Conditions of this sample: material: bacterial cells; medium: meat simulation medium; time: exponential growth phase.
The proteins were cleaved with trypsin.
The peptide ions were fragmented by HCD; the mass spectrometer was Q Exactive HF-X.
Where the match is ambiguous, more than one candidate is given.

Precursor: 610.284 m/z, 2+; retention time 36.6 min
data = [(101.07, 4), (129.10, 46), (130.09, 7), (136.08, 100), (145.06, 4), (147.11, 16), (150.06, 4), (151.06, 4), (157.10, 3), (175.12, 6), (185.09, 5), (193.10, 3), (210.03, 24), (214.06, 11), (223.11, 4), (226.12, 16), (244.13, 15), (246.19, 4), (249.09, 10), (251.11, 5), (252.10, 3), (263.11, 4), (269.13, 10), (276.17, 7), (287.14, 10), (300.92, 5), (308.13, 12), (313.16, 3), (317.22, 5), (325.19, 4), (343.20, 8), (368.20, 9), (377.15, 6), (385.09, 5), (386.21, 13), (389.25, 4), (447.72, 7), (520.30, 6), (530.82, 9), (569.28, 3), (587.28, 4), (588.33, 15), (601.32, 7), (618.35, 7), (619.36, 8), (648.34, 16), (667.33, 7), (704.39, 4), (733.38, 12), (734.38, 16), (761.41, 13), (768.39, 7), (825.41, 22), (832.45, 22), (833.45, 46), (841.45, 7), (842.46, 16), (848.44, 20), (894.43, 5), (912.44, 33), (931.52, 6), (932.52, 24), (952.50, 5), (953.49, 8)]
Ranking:
#1 SGYSGTM(ox)MLTR (95%)
#2 SGYSGTMM(ox)LTR (5%)
Modified residues: oxidation on M7
Explained intensity: 35%
Measured neutral mass: 1218.553 Da
Marked peaks (best match): 136.08: Imm-Y, 145.06: b2, 175.12: y1, 276.17: y2, 308.13: b3, 377.15: b4-H2O, 389.25: y3, 447.72: y8-H2O(2+), 520.30: y4, 667.33: y5, 704.39: y6-CH4SO, 761.41: y7-CH4SO, 768.39: y6, 825.41: y7, 848.44: y8-CH4SO, 894.43: y8-H2O, 912.44: y8